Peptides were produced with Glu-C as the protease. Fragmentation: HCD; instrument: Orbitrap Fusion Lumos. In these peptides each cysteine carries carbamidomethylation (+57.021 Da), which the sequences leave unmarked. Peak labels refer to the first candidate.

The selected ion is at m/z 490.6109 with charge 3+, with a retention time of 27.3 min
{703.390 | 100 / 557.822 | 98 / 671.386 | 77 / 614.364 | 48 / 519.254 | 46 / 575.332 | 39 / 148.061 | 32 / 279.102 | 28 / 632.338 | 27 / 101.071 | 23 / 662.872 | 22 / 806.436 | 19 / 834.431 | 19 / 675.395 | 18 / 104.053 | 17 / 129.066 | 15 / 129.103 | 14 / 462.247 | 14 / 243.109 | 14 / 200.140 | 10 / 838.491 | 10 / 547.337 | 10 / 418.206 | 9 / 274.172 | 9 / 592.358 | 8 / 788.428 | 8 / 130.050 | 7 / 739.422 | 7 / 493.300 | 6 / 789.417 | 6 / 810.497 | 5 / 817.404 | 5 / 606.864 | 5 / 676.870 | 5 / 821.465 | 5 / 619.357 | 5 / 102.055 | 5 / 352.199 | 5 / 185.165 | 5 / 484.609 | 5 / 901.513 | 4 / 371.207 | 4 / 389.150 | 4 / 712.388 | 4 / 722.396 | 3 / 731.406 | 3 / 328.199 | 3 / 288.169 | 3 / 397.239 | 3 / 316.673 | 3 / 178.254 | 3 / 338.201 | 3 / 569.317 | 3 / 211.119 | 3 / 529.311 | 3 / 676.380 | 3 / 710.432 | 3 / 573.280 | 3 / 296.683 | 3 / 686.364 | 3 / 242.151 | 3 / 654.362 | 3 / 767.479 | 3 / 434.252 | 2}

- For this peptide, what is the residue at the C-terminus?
  Glutamate, i.e. E.

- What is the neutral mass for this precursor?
  The neutral mass is 1468.811 Da, from (m/z − 1.00728) × 3.

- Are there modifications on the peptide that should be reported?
  No, none to report.

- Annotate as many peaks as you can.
  101.071 is a2+ | 102.055 is immonium E | 129.066 is b2+ | 130.050 is y1-H2O+ | 148.061 is y1+ | 243.109 is b3+ | 316.673 is y5++ | 418.206 is y3+ | 484.609 is parent-H2O+++ | 519.254 is y4+ | 529.311 is y9++ | 557.822 is y10++ | 569.317 is b6+ | 614.364 is y11++ | 632.338 is y5+ | 662.872 is y12-NH3++ | 671.386 is y12++ | 722.396 is b8-NH3+ | 731.406 is y6+ | 739.422 is b8+ | 788.428 is y7+ | 810.497 is a9+ | 821.465 is b9-NH3+ | 838.491 is b9+ | 901.513 is y8+

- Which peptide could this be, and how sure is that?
  GANLGRIGVITNRE (confidence 0.99)

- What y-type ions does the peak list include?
  y1, y3, y4, y5, y6, y7, y8, y9, y10, y11 and y12.

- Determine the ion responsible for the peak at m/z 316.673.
  The peak at m/z 316.673 is y5++: the last 5 residues (ITNRE), charge 2+.

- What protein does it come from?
  Small ribosomal subunit protein eS4, X isoform (RPS4X, P62701), residues 186 to 199.